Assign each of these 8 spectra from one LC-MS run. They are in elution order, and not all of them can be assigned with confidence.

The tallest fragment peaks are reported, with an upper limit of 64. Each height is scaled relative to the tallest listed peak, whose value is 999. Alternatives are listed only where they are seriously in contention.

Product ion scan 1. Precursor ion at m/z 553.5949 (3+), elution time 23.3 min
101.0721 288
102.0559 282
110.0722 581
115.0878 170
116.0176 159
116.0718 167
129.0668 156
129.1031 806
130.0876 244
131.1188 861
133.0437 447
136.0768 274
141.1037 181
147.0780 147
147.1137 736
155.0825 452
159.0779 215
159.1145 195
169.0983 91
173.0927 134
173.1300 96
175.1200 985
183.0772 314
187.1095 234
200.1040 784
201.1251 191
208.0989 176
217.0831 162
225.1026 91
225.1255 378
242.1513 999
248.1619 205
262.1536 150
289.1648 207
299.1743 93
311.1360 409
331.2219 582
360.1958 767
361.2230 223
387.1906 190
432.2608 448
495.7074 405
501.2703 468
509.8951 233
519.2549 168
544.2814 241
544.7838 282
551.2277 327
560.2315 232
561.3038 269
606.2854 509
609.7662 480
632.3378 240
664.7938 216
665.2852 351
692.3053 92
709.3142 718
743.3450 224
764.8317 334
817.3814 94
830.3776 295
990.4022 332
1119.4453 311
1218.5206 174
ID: LQAQVEC(+57.02)SHSSQQ(+0.98)R
Reliability: 60%
Could also be: LQAQVEC(+57.02)SHSSQ(+0.98)QR, 40%
Too few site-determining ions to place the modification firmly.
Ion assignments, taking the likeliest candidate: 101.0721 (Imm-Q), 102.0559 (Imm-E), 110.0722 (Imm-H), 133.0437 (Imm-C(cam)), 175.1200 (y(1)), 208.0989 (y(3)-NH3++), 225.1255 (b(2)-NH3), 242.1513 (b(2)), 299.1743 (internal AQV), 495.7074 (y(8)++), 519.2549 (y(4)), 551.2277 (y(9)-H2O++), 560.2315 (y(9)++), 606.2854 (y(5)), 609.7662 (y(10)++), 664.7938 (y(11)-H2O++), 665.2852 (y(11)-NH3++), 709.3142 (y(12)++), 743.3450 (y(6)), 764.8317 (y(13)-NH3++), 830.3776 (y(7)), 990.4022 (y(8)), 1119.4453 (y(9)), 1218.5206 (y(10))

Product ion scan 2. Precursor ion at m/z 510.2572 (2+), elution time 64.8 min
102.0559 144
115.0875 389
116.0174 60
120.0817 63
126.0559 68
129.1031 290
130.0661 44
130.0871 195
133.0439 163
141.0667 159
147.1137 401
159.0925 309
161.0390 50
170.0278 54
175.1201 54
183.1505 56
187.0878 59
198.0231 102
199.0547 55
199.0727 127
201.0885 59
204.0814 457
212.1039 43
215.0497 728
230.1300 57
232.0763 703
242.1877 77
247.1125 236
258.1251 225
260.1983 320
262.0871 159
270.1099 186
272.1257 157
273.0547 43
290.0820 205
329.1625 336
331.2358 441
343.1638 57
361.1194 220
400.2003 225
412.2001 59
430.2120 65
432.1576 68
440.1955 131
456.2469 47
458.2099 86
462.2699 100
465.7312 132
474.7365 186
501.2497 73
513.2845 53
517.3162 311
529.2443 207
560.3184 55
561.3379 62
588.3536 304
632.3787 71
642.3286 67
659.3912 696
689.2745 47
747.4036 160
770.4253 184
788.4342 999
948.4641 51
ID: AC(+57.02)Q(+0.98)AAWALK
Reliability: 99%
Cleavages seen: 8 of 8
Ion assignments: 129.1031 (y(1)-H2O), 130.0871 (y(1)-NH3), 133.0439 (Imm-C(cam)), 147.1137 (y(1)), 159.0925 (Imm-W), 201.0885 (internal Q(+0.98)A), 204.0814 (a(2)), 230.1300 (internal AW-CO), 232.0763 (b(2)), 242.1877 (y(2)-H2O), 258.1251 (internal AW), 260.1983 (y(2)), 262.0871 (internal C(+57.02)Q(+0.98)-CO), 272.1257 (internal Q(+0.98)AA), 290.0820 (internal C(+57.02)Q(+0.98)), 329.1625 (internal AAW), 331.2358 (y(3)), 361.1194 (b(3)), 400.2003 (internal AAWA), 432.1576 (b(4)), 474.7365 (y(8)++), 501.2497 (precursor-H2O++), 517.3162 (y(4)), 588.3536 (y(5)), 659.3912 (y(6)), 689.2745 (b(6)), 788.4342 (y(7)), 948.4641 (y(8))

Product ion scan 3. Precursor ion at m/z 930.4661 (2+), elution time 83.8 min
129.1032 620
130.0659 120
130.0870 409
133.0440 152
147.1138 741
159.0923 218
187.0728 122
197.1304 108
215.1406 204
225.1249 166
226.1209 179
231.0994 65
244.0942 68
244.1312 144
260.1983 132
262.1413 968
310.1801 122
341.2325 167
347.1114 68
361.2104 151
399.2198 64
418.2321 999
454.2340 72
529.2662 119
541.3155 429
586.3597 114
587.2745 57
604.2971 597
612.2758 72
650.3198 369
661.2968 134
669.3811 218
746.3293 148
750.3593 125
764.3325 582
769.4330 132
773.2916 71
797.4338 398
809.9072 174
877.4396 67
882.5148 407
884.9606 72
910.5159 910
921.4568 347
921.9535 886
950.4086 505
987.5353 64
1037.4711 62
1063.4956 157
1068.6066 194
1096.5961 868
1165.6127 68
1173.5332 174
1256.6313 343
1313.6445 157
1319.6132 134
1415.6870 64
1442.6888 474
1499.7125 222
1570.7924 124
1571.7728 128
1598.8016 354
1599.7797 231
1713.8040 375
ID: RALAEGAQIWC(+57.02)GEGVDK
Reliability: 99%
Cleavages seen: 11 of 16
Ion assignments: 129.1032 (y(1)-H2O), 130.0870 (y(1)-NH3), 133.0440 (Imm-C(cam)), 147.1138 (y(1)), 159.0923 (Imm-W), 187.0728 (internal EG), 244.0942 (internal GEG), 244.1312 (y(2)-H2O), 262.1413 (y(2)), 341.2325 (b(3)), 361.2104 (y(3)), 399.2198 (b(8)++), 418.2321 (y(4)), 529.2662 (y(5)-H2O), 541.3155 (b(5)), 587.2745 (y(6)-NH3), 604.2971 (y(6)), 750.3593 (b(14)++), 764.3325 (y(7)), 769.4330 (a(8)), 797.4338 (b(8)), 882.5148 (a(9)), 910.5159 (b(9)), 921.4568 (precursor-H2O++), 921.9535 (precursor-NH3++), 950.4086 (y(8)), 1063.4956 (y(9)), 1068.6066 (a(10)), 1096.5961 (b(10)), 1173.5332 (y(10)-H2O), 1256.6313 (b(11)), 1313.6445 (b(12)), 1319.6132 (y(12)), 1442.6888 (b(13)), 1499.7125 (b(14)), 1570.7924 (a(15)), 1598.8016 (b(15)), 1713.8040 (b(16))

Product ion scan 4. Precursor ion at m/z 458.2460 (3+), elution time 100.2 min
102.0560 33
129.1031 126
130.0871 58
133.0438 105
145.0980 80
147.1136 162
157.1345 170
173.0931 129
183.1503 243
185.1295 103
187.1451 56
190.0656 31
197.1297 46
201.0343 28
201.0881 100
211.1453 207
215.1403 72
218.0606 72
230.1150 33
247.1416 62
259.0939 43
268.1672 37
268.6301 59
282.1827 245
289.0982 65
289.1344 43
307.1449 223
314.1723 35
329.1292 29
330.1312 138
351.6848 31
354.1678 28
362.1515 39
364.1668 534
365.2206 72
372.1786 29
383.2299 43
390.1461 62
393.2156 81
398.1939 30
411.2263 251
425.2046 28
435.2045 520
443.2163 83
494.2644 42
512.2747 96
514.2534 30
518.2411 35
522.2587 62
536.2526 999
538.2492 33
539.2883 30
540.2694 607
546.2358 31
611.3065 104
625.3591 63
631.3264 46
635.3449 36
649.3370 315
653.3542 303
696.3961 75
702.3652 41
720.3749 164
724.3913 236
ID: PLAEQ(+0.98)IAITAGC(+57.02)K
Reliability: 99%
Cleavages seen: 11 of 12
Ion assignments: 102.0560 (Imm-E), 129.1031 (y(1)-H2O), 130.0871 (y(1)-NH3), 133.0438 (Imm-C(cam)), 145.0980 (internal TA-CO), 147.1136 (y(1)), 157.1345 (internal LA-CO), 173.0931 (internal TA), 183.1503 (a(2)), 185.1295 (internal LA), 187.1451 (internal IT-CO), 190.0656 (internal GC(+57.02)-CO), 197.1297 (internal IT-H2O), 201.0881 (internal AE), 211.1453 (b(2)), 215.1403 (internal IT), 218.0606 (internal GC(+57.02)), 230.1150 (internal TAG), 259.0939 (internal EQ(+0.98)), 268.6301 (y(5)++), 282.1827 (b(3)), 289.0982 (internal AGC(+57.02)), 289.1344 (y(2)-H2O), 307.1449 (y(2)), 314.1723 (internal LAE), 330.1312 (internal AEQ(+0.98)), 351.6848 (y(7)-H2O++), 354.1678 (internal EQ(+0.98)I-H2O), 364.1668 (y(3)), 372.1786 (internal EQ(+0.98)I), 383.2299 (a(4)), 390.1461 (internal TAGC(+57.02)), 393.2156 (b(4)-H2O), 411.2263 (b(4)), 435.2045 (y(4)), 443.2163 (internal LAEQ(+0.98)), 512.2747 (a(5)), 518.2411 (y(5)-H2O), 522.2587 (b(5)-H2O), 536.2526 (y(5)), 540.2694 (b(5)), 625.3591 (a(6)), 631.3264 (y(6)-H2O), 635.3449 (b(6)-H2O), 649.3370 (y(6)), 653.3542 (b(6)), 696.3961 (a(7)), 702.3652 (y(7)-H2O), 720.3749 (y(7)), 724.3913 (b(7))

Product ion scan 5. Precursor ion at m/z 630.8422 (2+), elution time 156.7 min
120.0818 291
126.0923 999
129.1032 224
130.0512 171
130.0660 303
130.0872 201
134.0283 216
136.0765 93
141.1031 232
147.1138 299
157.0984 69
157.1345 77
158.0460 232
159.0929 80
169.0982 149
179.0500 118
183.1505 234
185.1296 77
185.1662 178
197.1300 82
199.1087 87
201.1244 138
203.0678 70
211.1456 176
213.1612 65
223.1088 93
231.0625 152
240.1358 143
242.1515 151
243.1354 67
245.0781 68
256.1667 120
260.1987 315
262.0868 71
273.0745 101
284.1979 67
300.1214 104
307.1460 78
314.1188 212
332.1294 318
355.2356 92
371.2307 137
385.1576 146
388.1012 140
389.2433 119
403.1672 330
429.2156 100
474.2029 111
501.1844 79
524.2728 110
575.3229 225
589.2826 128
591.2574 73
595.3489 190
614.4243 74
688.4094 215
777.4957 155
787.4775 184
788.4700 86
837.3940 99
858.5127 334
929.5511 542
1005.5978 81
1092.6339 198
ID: (+43.01)-C(+57.02)KAAVLWELK
Reliability: 90%
Cleavages seen: 8 of 9
Ion assignments: 129.1032 (y(1)-H2O), 130.0872 (y(1)-NH3), 147.1138 (y(1)), 159.0929 (Imm-W), 242.1515 (internal AAV), 260.1987 (y(2)), 284.1979 (internal AVL), 355.2356 (internal AAVL), 371.2307 (y(3)-H2O), 389.2433 (y(3)), 429.2156 (internal LWE), 575.3229 (y(4)), 688.4094 (y(5)), 787.4775 (y(6)), 858.5127 (y(7)), 929.5511 (y(8))

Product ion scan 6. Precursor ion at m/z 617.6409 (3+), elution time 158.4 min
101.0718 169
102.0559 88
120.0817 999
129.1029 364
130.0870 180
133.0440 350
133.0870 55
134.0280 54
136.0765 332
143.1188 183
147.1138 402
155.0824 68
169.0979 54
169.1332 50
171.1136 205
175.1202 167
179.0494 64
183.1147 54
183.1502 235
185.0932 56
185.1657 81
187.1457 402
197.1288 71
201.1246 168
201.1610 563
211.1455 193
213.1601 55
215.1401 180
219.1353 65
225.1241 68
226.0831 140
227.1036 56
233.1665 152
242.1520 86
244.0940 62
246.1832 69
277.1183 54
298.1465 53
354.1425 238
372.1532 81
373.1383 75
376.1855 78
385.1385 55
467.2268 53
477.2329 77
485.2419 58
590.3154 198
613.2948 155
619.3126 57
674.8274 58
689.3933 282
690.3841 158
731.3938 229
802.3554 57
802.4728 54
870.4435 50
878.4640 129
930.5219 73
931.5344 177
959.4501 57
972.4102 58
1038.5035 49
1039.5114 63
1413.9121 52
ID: ENQLQLSC(+57.02)FIN(+0.98)QEVK
Reliability: 50%
Could also be: ENQLQLSC(+57.02)FINQ(+0.98)EVK, 45%
Too few site-determining ions to place the modification firmly.
Ion assignments, taking the likeliest candidate: 101.0718 (Imm-Q), 102.0559 (a(1)), 120.0817 (Imm-F), 129.1029 (y(1)-H2O), 130.0870 (y(1)-NH3), 133.0440 (Imm-C(cam)), 147.1138 (y(1)), 226.0831 (b(2)-H2O), 244.0940 (b(2)), 246.1832 (y(2)), 354.1425 (b(3)-H2O), 372.1532 (b(3)), 373.1383 (internal N(+0.98)QE), 376.1855 (internal FIN(+0.98)), 467.2268 (b(4)-H2O), 485.2419 (b(4)), 613.2948 (b(5)), 674.8274 (y(11)-H2O++), 731.3938 (y(6)), 878.4640 (y(7)), 1038.5035 (y(8)), 1039.5114 (y(8) isotope)

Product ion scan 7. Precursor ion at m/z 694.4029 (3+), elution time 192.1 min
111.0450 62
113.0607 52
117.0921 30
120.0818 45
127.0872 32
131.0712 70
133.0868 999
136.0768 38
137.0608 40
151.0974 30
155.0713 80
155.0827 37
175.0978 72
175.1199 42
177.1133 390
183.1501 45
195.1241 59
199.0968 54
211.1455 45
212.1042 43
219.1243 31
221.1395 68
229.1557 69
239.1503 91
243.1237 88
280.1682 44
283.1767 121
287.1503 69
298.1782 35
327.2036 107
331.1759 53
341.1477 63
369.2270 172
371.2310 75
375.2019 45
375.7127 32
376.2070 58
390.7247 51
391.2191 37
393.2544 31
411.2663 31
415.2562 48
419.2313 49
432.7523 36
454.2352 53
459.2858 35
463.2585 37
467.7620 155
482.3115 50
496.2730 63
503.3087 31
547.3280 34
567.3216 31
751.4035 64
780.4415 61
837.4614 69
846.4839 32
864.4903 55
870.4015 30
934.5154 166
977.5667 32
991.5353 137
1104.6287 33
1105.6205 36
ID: PLSIPNQ(+0.98)LLLGPGPSNLPPR
Reliability: 55%
Could also be: PLSIPN(+0.98)QLLLGPGPSNLPPR, 40%
Too few site-determining ions to place the modification firmly.
Ion assignments, taking the likeliest candidate: 175.1199 (y(1)), 183.1501 (a(2)), 211.1455 (b(2)), 212.1042 (internal GPG), 280.1682 (b(3)-H2O), 298.1782 (b(3)), 341.1477 (internal PNQ(+0.98)), 369.2270 (y(3)), 390.7247 (y(7)++), 393.2544 (b(4)-H2O), 411.2663 (b(4)), 419.2313 (y(8)++), 454.2352 (internal IPNQ(+0.98)), 467.7620 (y(9)++), 482.3115 (y(4)), 496.2730 (y(10)++), 567.3216 (internal PNQ(+0.98)LL), 751.4035 (b(7)), 780.4415 (y(7)), 837.4614 (y(8)), 846.4839 (b(8)-H2O), 864.4903 (b(8)), 934.5154 (y(9)), 977.5667 (b(9)), 991.5353 (y(10)), 1104.6287 (y(11))

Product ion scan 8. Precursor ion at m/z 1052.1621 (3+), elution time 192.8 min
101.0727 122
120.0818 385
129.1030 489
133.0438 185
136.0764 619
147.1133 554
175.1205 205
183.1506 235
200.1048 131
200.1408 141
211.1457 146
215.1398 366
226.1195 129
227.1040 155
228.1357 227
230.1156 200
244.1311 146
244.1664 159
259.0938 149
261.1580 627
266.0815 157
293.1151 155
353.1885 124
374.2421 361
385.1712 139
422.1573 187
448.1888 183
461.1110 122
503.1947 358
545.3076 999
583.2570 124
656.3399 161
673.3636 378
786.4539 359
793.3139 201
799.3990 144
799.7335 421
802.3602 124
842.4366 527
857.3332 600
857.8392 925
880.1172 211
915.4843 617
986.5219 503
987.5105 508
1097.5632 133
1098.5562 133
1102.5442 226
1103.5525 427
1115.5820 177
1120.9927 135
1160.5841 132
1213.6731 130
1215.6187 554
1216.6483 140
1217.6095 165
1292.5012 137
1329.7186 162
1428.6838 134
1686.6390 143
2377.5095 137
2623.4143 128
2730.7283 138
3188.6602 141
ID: NSC(+57.02)ISEEERDAYEELLTQ(+0.98)AEIQGNINK
Reliability: 55%
Could also be: N(+0.98)SC(+57.02)ISEEERDAYEELLTQAEIQGNINK, 35%
Too few site-determining ions to place the modification firmly.
Ion assignments, taking the likeliest candidate: 101.0727 (Imm-Q), 129.1030 (y(1)-H2O), 133.0438 (Imm-C(cam)), 136.0764 (Imm-Y), 147.1133 (y(1)), 244.1311 (y(2)-NH3), 261.1580 (y(2)), 374.2421 (y(3)), 422.1573 (internal YEE), 448.1888 (internal SC(+57.02)IS), 545.3076 (y(5)), 656.3399 (y(6)-NH3), 673.3636 (y(6)), 786.4539 (y(7)), 842.4366 (y(15)-NH3++), 915.4843 (y(8)), 986.5219 (y(9)), 1097.5632 (y(10)-H2O), 1098.5562 (y(10)-NH3), 1103.5525 (y(19)++), 1115.5820 (y(10)), 1216.6483 (y(11)), 1329.7186 (y(12))

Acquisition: Organism(s): Homo sapiens. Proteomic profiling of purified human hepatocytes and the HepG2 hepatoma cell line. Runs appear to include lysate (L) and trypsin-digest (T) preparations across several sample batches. Sample details: method: Q Exactive, LC-MS/MS. Protein cleavage by trypsin. The technique used to fragment the peptides was HCD.